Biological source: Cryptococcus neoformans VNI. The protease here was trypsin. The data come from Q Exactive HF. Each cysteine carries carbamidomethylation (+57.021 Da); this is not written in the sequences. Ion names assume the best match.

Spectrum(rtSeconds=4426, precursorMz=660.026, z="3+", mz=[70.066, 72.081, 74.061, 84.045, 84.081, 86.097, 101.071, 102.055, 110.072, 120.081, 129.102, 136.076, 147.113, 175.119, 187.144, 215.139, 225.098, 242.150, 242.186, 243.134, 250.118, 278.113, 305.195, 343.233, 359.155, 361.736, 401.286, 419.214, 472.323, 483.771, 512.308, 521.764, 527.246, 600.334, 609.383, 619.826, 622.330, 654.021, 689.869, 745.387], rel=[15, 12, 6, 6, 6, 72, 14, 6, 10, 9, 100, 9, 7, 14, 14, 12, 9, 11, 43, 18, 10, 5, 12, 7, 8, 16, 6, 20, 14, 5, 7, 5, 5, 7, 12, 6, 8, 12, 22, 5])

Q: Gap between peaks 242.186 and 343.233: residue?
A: Gap: 101.047 | Match: threonine (T) | Residue mass: 101.048

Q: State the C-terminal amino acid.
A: R, that is, arginine.

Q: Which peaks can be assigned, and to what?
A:
175.119	y1
401.286	y3
472.323	y4
609.383	y5
305.195	y5²⁺
361.736	y6²⁺
483.771	y8²⁺
689.869	y12²⁺
622.330	y16³⁺
242.186	b2
343.233	b3
600.334	b5
745.387	y13-NH3²⁺
654.021	prec-H2O³⁺
359.155	int TEQ
70.066	immonium P
74.061	immonium T
84.045	immonium E-H2O
84.081	immonium K-NH3
86.097	immonium L/I
101.071	immonium Q
102.055	immonium E
110.072	immonium H

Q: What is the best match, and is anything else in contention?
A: LKTEQPLSDEDLHALIR [99%]